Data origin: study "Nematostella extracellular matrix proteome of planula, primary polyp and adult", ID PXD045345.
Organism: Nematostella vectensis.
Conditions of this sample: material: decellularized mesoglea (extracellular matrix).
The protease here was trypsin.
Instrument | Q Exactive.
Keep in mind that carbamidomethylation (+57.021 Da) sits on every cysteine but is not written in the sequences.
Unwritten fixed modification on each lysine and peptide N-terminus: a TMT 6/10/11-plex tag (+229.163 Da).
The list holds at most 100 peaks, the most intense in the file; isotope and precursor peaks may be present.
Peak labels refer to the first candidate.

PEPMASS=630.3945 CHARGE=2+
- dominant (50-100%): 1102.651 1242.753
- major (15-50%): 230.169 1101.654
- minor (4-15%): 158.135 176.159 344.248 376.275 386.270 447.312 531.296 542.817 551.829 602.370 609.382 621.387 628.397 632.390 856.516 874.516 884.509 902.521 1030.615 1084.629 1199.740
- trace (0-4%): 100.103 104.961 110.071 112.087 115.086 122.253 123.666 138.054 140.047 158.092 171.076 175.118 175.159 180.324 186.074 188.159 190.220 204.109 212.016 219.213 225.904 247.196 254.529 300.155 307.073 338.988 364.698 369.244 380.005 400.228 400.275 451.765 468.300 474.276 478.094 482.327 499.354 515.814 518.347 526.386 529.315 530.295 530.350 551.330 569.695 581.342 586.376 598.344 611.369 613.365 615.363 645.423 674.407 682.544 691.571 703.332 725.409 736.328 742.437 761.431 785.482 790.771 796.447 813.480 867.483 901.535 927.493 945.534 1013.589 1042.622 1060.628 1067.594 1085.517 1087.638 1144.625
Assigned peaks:
112.09 → immonium R-NH3
230.17 → whole tag
376.28 → y1
386.27 → b1
447.31 → y2
482.33 → b2-NH3
499.35 → b2
518.35 → y3
611.37 → b3-NH3
615.36 → y4-NH3
621.39 → precursor-H2O 2+
628.40 → b3
632.39 → y4
725.41 → b4-NH3
742.44 → b4
761.43 → y5
785.48 → a5
796.45 → b5-NH3
813.48 → b5
856.52 → a6
867.48 → b6-NH3
874.52 → y6
884.51 → b6
What it could be: {"RLENAAK": 0.99}
Mass error: -1.5 ppm
Matched intensity: 25%
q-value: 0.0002
Precursor neutral mass: 1258.774 Da